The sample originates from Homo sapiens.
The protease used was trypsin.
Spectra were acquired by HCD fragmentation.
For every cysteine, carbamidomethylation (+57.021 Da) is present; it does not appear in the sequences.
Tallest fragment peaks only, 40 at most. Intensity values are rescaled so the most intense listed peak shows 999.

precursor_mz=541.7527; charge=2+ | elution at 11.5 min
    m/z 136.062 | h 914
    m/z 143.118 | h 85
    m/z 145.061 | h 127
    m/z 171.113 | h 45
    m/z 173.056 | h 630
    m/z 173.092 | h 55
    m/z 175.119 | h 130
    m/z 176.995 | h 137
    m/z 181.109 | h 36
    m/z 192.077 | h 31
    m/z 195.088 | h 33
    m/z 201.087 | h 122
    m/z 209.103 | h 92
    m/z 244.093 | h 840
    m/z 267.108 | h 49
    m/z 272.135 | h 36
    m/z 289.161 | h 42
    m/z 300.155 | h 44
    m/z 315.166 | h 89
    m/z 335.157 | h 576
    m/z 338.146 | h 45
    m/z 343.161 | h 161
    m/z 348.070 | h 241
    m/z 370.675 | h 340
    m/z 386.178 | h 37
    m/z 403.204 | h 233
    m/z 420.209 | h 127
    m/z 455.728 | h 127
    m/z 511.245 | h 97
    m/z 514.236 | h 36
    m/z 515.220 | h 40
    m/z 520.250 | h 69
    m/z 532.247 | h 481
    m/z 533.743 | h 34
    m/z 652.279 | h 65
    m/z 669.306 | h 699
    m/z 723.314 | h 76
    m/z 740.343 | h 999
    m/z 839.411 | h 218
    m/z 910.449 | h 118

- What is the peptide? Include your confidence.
  #1 (carb)-EAVAHENNR | 99%

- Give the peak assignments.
  y1 175.12
y2 289.16
y3 403.20
y4 532.25
y5 669.31
y5(2+) 335.16
y6 740.34
y6(2+) 370.68
y7 839.41
y7(2+) 420.21
y8 910.45
y8(2+) 455.73
b1 173.06
b2 244.09
b3 343.16
y2-NH3 272.14
y3-NH3 386.18
y4-H2O 514.24
y4-NH3 515.22
y5-NH3 652.28
y6-NH3 723.31
a1 145.06
a3 315.17
internal AV-CO 143.12
internal AV 171.11
internal AH-CO 181.11
internal AH 209.10
internal HE 267.11
internal AHE 338.15